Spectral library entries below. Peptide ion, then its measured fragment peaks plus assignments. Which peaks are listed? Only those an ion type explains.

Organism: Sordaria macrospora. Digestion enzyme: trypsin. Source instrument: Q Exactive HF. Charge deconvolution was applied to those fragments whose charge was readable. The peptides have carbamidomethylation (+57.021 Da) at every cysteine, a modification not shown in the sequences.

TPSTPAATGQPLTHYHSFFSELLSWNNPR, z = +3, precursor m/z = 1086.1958
268.130,9% b3-H2O
272.172,3% y2
286.140,4% b3
341.184,4% int. TPAA
369.177,14% b4-H2O
387.187,9% b4
526.265,3% int. PAATGQ
686.337,4% y5
773.372,10% y6
886.463,4% y7
999.543,5% y8
1173.087,10% y19++
1215.610,8% y10
1362.679,9% y11
1387.176,4% y24++
1509.747,4% y12
1596.777,13% y13
1733.849,6% y14
1896.915,6% y15
2345.119,4% y19
2530.219,12% y21
2631.279,18% y22
2702.311,16% y23
2852.382,3% y25-H2O
2870.379,100% y25
2971.429,6% y26
3058.455,14% y27
3155.516,4% y28
3256.583,14% precursor
ID confidence: near certain, 99%

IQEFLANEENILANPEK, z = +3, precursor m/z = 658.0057
147.113,7% y1
186.088,7% int. AN
200.140,9% int. NI-CO
225.123,7% b2-NH3
226.082,7% int. NE-H2O
227.103,13% int. PE
228.134,7% int. NI
242.150,24% b2
244.093,11% int. NE
258.109,9% int. QE
277.119,7% int. EF
299.172,6% int. LAN
355.197,6% y3-H2O
371.193,27% b3
373.136,8% int. NEE
373.208,80% y3
390.204,6% int. EFL
405.178,10% int. QEF
470.228,7% y4-NH3
487.250,30% y4
501.234,10% b4-NH3
518.262,23% b4
558.291,59% y5
631.355,11% b5
671.376,100% y6
702.386,9% b6
784.461,21% y7
816.418,8% b7
898.501,38% y8
945.467,6% b8
1027.547,9% y9
ID confidence: near certain, 99%

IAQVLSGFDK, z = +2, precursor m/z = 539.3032
84.081,17% immonium K-NH3
86.097,100% immonium L/I
101.072,21% immonium Q
120.081,18% immonium F
129.102,19% y1-H2O
147.113,21% y1
157.134,31% a2
185.129,25% b2
313.188,15% b3
438.236,21% y8-H2O++
553.267,27% y5
666.345,31% y6
765.416,26% y7
876.441,17% y8-NH3
893.468,14% y8
964.505,20% y9
ID confidence: near certain, 99%

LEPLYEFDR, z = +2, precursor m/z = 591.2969
86.097,90% immonium L/I
120.081,22% immonium F
136.076,37% immonium Y
175.119,22% y1
183.149,43% int. PL-CO
211.145,20% int. PL
215.139,34% a2
243.134,16% b2
566.258,13% y4
729.322,65% y5
842.409,30% y6
939.459,100% y7
ID confidence: near certain, 99%